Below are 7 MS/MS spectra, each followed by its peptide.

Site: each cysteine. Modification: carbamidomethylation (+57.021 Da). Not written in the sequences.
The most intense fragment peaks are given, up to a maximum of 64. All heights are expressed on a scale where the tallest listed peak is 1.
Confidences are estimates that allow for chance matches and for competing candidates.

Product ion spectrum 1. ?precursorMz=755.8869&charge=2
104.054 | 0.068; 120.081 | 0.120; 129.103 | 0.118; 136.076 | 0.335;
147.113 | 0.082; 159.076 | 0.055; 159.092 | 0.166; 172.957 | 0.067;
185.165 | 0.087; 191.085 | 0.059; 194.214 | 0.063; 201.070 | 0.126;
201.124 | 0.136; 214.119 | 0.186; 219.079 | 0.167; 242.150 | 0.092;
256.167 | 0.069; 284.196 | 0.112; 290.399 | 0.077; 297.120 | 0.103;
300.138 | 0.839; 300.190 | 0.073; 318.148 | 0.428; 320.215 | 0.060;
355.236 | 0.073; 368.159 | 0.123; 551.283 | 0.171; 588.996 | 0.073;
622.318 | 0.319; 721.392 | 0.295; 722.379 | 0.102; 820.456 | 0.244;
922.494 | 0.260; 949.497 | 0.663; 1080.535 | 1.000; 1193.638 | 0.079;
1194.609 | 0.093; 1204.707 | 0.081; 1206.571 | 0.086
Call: MSVIMEVVASVMSK (confidence 0.99)
Elemental formula: C64H115N15O20S3
From protein: Phospholipase A1, putative (TB927.1.4830, Q4GY96)
Protein positions: 277-290
Neutral mass: 1509.759 Da
Peak annotations: 104.054 -> immonium M, 129.103 -> y1-H2O, 147.113 -> y1, 159.076 -> int AS, 191.085 -> a2, 201.070 -> b2-H2O, 219.079 -> b2, 300.138 -> b3-H2O, 300.190 -> int SVI, 318.148 -> b3, 551.283 -> y5, 622.318 -> y6, 721.392 -> y7, 820.456 -> y8, 949.497 -> y9, 1080.535 -> y10, 1193.638 -> y11

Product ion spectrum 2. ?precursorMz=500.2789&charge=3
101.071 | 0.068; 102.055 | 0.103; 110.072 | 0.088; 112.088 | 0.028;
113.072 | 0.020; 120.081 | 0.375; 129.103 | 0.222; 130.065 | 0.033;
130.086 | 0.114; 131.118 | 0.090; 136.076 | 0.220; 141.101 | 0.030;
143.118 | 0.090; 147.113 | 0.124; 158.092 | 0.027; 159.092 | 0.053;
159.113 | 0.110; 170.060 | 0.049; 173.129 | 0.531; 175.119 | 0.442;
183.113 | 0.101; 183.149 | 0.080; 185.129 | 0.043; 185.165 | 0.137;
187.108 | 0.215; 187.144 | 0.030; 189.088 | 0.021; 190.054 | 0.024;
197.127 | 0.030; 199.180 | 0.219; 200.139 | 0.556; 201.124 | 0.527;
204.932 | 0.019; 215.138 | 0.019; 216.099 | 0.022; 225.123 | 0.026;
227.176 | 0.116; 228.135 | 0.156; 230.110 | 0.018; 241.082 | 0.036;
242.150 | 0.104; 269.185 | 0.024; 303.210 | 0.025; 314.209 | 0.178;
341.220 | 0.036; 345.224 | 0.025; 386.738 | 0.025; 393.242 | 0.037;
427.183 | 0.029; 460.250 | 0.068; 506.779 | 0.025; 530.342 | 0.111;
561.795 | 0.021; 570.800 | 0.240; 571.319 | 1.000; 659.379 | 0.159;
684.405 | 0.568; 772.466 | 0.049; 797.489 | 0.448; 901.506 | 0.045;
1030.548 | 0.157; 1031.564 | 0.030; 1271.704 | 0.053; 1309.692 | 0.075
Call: NLLQEELENIKR (confidence 0.99)
Elemental formula: C64H111N19O22
From protein: Elks delta-like protein (Tb10.6k15.2280, Q38AE0)
Protein positions: 240-251
Neutral mass: 1497.815 Da
Peak annotations: 101.071 -> immonium Q, 102.055 -> immonium E, 112.088 -> immonium R-NH3, 158.092 -> y1-NH3, 175.119 -> y1, 200.139 -> a2, 228.135 -> b2, 303.210 -> y2, 341.220 -> b3, 386.738 -> y6++, 506.779 -> y8-H2O++, 530.342 -> y4, 570.800 -> y9-H2O++, 659.379 -> y5, 772.466 -> y6, 901.506 -> y7, 1030.548 -> y8, 1271.704 -> y10

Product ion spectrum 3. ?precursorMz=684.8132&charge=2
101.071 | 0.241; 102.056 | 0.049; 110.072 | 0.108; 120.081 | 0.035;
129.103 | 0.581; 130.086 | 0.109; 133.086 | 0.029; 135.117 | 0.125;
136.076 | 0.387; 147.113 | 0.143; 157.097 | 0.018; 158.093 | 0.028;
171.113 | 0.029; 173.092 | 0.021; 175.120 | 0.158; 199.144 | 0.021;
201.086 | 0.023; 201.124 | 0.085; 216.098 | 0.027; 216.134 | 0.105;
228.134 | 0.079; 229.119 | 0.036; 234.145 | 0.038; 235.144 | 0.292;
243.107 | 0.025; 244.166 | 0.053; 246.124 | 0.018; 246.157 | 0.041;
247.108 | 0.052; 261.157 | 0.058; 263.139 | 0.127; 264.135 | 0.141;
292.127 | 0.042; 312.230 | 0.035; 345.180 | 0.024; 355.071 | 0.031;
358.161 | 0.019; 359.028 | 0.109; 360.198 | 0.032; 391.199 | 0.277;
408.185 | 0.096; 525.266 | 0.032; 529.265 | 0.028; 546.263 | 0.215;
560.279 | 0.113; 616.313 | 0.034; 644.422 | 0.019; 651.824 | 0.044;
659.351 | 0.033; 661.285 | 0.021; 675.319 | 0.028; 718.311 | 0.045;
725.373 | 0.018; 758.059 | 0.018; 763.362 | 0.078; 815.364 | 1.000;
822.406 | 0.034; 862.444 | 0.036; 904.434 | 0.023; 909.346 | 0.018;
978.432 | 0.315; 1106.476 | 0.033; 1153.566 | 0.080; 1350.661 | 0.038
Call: YVQYPGDGEANR (confidence 0.99)
Elemental formula: C59H85N17O21
From protein: RRM domain-containing protein (Tb11.02.0410, Q386M2)
Protein positions: 370-381
Neutral mass: 1367.612 Da
Peak annotations: 101.071 -> immonium Q, 102.056 -> immonium E, 136.076 -> immonium Y, 158.093 -> y1-NH3, 173.092 -> int EA-CO, 175.120 -> y1, 201.086 -> int EA, 228.134 -> int VQ, 235.144 -> a2, 263.139 -> b2, 264.135 -> int QY-CO, 292.127 -> int QY, 360.198 -> y3, 391.199 -> b3, 408.185 -> y8++, 546.263 -> y5, 661.285 -> y6, 718.311 -> y7, 815.364 -> y8, 978.432 -> y9, 1106.476 -> y10

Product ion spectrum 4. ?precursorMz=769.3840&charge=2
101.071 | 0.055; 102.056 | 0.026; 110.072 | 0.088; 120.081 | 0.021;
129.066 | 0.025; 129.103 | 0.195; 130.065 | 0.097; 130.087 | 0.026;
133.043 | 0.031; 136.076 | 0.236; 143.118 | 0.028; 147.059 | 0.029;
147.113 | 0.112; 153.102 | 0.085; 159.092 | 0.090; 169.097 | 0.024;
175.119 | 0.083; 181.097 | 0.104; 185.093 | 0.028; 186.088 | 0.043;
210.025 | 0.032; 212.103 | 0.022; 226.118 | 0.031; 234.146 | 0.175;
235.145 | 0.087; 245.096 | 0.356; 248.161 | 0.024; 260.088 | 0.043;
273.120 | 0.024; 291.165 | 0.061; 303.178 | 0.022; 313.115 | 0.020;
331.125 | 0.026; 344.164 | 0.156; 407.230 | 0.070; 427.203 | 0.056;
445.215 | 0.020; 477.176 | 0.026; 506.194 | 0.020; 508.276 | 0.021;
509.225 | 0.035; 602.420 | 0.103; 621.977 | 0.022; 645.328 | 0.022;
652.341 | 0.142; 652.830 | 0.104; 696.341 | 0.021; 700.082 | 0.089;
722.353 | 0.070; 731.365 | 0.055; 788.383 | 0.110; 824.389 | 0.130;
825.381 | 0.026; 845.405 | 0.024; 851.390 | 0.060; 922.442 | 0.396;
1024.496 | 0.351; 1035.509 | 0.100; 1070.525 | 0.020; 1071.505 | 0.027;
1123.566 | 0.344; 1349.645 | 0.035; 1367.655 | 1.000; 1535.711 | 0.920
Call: VAPM[+15.9949]VTVECTTVSK (confidence 0.90)
Elemental formula: C64H112N16O23S2
From protein: Mu-adaptin 1, putative (Tb07.13M20.120, Q57YC8)
Protein positions: 280-293
Neutral mass: 1536.753 Da
Peak annotations: 102.056 -> immonium E, 129.103 -> y1-H2O, 130.087 -> y1-NH3, 133.043 -> immonium C(cam), 143.118 -> a2, 147.113 -> y1, 153.102 -> b2-H2O, 234.146 -> y2, 344.164 -> int PM[+15.9949]V, 445.215 -> int PM[+15.9949]VT, 824.389 -> y7, 1024.496 -> y9, 1123.566 -> y10, 1349.645 -> y12-H2O, 1367.655 -> y12

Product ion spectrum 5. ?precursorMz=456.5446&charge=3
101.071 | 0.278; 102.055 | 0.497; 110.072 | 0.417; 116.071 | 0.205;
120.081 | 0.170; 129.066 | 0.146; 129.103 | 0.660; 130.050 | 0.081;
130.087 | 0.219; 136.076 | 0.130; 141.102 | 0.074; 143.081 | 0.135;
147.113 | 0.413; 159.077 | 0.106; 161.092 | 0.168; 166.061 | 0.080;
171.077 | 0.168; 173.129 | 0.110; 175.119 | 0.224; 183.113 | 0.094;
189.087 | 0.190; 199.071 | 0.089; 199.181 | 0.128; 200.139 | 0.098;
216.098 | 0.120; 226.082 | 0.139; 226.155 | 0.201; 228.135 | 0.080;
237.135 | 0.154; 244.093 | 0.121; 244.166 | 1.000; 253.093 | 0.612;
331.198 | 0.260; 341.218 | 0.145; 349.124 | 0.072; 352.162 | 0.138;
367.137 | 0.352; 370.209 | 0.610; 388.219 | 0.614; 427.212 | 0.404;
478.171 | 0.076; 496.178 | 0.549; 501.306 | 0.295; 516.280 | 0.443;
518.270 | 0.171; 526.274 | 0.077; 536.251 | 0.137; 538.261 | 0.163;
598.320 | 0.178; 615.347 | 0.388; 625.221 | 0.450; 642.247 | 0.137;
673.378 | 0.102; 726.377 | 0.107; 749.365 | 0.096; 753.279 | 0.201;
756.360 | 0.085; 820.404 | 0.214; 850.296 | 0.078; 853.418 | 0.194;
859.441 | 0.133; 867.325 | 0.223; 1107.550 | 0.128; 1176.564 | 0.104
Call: DHNEEQNLGSPK (confidence 0.99)
Elemental formula: C55H86N18O23
From protein: Uncharacterized protein (Tb10.05.0240, Q388P6)
Protein positions: 414-425
Neutral mass: 1366.612 Da
Peak annotations: 101.071 -> immonium Q, 102.055 -> immonium E, 110.072 -> immonium H, 129.103 -> y1-H2O, 130.087 -> y1-NH3, 147.113 -> y1, 200.139 -> int NL-CO, 216.098 -> int NE-CO, 226.082 -> int NE-H2O, 226.155 -> y2-H2O, 228.135 -> int NL, 244.093 -> int NE, 244.166 -> y2, 253.093 -> b2, 331.198 -> y3, 349.124 -> b3-H2O, 367.137 -> b3, 370.209 -> y4-H2O, 388.219 -> y4, 478.171 -> b4-H2O, 496.178 -> b4, 501.306 -> y5, 598.320 -> y6-NH3, 615.347 -> y6, 625.221 -> b5, 726.377 -> y7-NH3, 753.279 -> b6, 850.296 -> b7-NH3, 867.325 -> b7

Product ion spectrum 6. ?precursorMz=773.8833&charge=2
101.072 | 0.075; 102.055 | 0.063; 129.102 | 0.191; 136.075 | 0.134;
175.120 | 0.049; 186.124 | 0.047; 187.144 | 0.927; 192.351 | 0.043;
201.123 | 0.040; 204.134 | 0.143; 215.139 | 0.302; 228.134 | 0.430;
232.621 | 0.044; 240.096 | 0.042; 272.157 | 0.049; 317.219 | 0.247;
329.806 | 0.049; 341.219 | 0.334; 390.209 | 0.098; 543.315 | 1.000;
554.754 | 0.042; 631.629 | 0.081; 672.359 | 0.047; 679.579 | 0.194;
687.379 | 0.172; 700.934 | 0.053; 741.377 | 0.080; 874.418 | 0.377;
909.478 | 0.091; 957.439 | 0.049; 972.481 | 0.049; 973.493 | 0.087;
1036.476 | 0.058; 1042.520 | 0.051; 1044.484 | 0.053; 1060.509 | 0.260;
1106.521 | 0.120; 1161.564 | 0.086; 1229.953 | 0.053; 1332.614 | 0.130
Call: TLGNTSVSEDPELGK (confidence 0.99)
Elemental formula: C64H107N17O27
From protein: DUF1935 domain-containing protein (Tb10.70.5060, Q38BY4)
Protein positions: 436-450
Neutral mass: 1545.752 Da
Peak annotations: 102.055 -> immonium E, 129.102 -> y1-H2O, 186.124 -> y2-H2O, 187.144 -> a2, 204.134 -> y2, 215.139 -> b2, 272.157 -> b3, 317.219 -> y3, 543.315 -> y5, 874.418 -> y8, 973.493 -> y9, 1042.520 -> y10-H2O, 1060.509 -> y10, 1161.564 -> y11, 1332.614 -> y13

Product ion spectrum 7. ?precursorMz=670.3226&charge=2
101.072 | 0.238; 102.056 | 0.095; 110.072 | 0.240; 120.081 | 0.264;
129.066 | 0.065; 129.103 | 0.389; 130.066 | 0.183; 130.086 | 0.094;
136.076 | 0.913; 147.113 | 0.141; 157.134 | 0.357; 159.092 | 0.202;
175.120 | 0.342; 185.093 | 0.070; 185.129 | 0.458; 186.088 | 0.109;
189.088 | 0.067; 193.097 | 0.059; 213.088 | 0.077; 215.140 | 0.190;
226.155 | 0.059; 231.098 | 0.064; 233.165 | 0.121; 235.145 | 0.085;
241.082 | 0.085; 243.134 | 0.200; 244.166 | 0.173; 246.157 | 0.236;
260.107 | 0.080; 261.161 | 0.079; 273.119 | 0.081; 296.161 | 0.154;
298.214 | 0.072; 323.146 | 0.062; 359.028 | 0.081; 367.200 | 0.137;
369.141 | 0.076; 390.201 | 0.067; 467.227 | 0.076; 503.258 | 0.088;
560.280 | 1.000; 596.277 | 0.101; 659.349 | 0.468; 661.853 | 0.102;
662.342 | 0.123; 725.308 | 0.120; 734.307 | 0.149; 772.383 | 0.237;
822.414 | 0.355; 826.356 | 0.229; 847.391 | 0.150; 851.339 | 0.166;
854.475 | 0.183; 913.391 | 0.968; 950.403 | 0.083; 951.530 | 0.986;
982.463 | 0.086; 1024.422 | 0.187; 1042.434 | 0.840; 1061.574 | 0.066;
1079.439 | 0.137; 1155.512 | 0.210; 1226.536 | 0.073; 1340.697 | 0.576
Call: LAIESTEEYER (confidence 0.99)
Elemental formula: C57H90N14O23
From protein: Uncharacterized protein (Tb11.01.5240, Q382H0)
Protein positions: 1253-1263
Neutral mass: 1338.631 Da
Peak annotations: 102.056 -> immonium E, 136.076 -> immonium Y, 157.134 -> a2, 175.120 -> y1, 185.129 -> b2, 298.214 -> b3, 467.227 -> y3, 596.277 -> y4, 725.308 -> y5, 826.356 -> y6, 913.391 -> y7, 1024.422 -> y8-H2O, 1042.434 -> y8, 1155.512 -> y9, 1226.536 -> y10

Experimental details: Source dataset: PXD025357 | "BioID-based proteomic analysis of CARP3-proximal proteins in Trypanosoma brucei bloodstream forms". Sample: Trypanosoma brucei. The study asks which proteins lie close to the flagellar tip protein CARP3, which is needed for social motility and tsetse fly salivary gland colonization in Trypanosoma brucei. Protein digestion was performed with trypsin. Spectra were acquired on Q Exactive. Note that fragments of known charge are reported as if singly charged.